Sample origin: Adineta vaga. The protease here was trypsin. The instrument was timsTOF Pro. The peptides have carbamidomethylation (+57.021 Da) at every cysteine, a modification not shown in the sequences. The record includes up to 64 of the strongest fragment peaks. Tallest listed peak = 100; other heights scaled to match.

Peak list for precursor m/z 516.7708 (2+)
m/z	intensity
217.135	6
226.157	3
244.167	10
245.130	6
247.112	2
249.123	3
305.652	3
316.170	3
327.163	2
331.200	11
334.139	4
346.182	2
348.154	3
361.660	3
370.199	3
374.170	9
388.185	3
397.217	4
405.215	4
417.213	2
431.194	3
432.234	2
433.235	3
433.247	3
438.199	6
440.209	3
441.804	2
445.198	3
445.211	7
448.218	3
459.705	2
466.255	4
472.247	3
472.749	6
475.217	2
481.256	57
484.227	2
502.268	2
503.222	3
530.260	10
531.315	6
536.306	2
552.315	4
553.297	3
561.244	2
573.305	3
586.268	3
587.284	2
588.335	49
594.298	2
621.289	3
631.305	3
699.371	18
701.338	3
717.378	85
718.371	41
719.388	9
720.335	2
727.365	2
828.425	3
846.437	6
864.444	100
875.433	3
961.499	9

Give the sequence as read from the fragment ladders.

The precursor m/z of 516.7708 at charge 2+ translates to a neutral mass of 1031.527 Da.

Start at 19.018 (water plus a proton) and follow the y series from the C-terminus:
y2 244.167: +225.149 = a gap that could be K + P
y3 331.200: +87.033 = S
y5 531.315: +200.115 = a gap that could be L/I + S, or T + V
y6 588.335: +57.020 = G
y7 717.378: +129.043 = E
y8 864.444: +147.066 = F
y9 961.499: +97.055 = P
How far from the last y ion to MH+? 71.04 = A

The b series is read from the N-terminus and starts from a proton (1.007):
b(n) 316.170: +315.163 = an unresolved gap
b(n) 445.211: +129.041 = E

Putting the steps together: APFEG[200.115 Da]S[225.149 Da]. This is not a full sequence.

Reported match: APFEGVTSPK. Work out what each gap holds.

200.115 = VT (calculated 200.116)
225.149 = PK (calculated 225.148)
Calculated mass 1031.529 Da; observed 1031.527 Da.

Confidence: very high
Fragment annotation: [(217.135, "internal-PF-CO"), (226.157, "y2-H2O"), (244.167, "y2"), (245.130, "internal-PF"), (316.170, "b3"), (331.200, "y3"), (334.139, "internal-FEG"), (374.170, "internal-PFE"), (417.213, "a4"), (431.194, "internal-PFEG"), (445.211, "b4"), (472.247, "y9-H2O^2+"), (472.749, "y9-NH3^2+"), (481.256, "y9^2+"), (484.227, "b5-H2O"), (530.260, "internal-PFEGV"), (531.315, "y5"), (588.335, "y6"), (699.371, "y7-H2O"), (717.378, "y7"), (846.437, "y8-H2O"), (864.444, "y8"), (961.499, "y9")]